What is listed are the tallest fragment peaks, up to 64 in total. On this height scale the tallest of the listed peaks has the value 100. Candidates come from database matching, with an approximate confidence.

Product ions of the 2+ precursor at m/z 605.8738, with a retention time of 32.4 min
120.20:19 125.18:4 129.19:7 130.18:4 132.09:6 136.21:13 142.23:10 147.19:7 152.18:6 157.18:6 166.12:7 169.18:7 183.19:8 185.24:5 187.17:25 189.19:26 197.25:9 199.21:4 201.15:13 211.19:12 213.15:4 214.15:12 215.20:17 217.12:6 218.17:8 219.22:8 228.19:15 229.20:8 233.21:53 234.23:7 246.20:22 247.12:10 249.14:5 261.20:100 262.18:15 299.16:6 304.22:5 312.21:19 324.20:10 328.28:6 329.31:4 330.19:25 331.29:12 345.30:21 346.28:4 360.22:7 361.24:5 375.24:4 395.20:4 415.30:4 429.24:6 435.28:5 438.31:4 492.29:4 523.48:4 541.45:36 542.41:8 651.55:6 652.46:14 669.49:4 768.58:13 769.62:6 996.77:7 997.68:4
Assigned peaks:
- y(1), 147.19
- y(2), 218.17
- y(3), 331.29
- y(5), 541.45
- y(6), 669.49
- y(7), 768.58
- y(9), 996.77
- b(2), 215.20
- b(3), 330.19
- b(5), 542.41
- y(1)-H2O, 129.19
- y(2)-NH3, 201.15
- b(2)-H2O, 197.25
- b(3)-H2O, 312.21
- a(2), 187.17
- a(4), 415.30
- b(6)-H2O or y(6)-NH3, 652.46
- y(7) isotope, 769.62
- y(9) isotope, 997.68
Sequence: LTDIVQPIIAK
How sure: firm
Molecular formula: C56H99N13O16 | Matched intensity: 32% | Cleavage: one end was not made by the enzyme | Residues whose order the peaks leave open: L1-T2, P7-I8

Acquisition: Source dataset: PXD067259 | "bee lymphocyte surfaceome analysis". Organism(s): Apis mellifera. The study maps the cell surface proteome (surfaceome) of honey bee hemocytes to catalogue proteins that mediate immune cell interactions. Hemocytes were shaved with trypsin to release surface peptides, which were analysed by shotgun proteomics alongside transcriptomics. Experimental condition: material: hemocytes; extract: cell-surface tryptic shaving peptides. Digestion: trypsin. Acquisition details: instrument Orbitrap Exploris 240, fragmentation HCD. MS2 resolution: low (0.5 m/z tolerance).